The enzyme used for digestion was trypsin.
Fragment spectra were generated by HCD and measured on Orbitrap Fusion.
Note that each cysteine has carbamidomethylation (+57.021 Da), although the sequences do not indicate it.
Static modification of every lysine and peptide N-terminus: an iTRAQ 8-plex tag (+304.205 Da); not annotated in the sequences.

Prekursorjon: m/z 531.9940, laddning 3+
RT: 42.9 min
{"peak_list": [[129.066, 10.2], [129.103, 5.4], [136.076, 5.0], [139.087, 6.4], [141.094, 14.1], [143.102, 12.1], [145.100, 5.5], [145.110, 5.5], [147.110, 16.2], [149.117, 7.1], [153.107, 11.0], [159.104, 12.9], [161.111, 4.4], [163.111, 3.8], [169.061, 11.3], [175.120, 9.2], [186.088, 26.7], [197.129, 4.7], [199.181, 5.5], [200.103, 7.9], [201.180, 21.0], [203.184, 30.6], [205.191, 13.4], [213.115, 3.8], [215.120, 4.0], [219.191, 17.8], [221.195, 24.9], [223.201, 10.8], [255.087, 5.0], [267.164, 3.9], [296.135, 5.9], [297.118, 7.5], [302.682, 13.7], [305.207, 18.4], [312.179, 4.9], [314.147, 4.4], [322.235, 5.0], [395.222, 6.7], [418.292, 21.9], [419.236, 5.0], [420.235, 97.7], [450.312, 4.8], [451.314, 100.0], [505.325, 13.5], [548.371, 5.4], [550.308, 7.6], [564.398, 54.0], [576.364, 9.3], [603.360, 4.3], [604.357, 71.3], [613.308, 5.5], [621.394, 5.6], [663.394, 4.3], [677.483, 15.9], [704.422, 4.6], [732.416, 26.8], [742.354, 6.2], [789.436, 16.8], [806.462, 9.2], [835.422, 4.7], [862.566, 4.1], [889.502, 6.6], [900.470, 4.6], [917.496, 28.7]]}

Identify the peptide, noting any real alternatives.
1. DLAQGQLLK [near certain]

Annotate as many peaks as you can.
451.31 is y1 | 420.24 is b1 | 604.36 is b3 | 564.40 is y2 | 917.50 is b6 | 732.42 is b4 | 186.09 is internal QG | 789.44 is b5 | 677.48 is y3 | 505.33 is a2 | 576.36 is a3 | 200.10 is internal AQ | 889.50 is a6 | 704.42 is a4 | 900.47 is b6-NH3 | 314.15 is internal QGQ | 862.57 is y5

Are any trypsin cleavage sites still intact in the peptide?
Missed cleavages: none.

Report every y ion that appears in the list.
y1, y2, y3 and y5.

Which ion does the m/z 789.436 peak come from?
The ion observed at m/z 789.436 is b5. It represents the first 5 residues (DLAQG), charge 1+.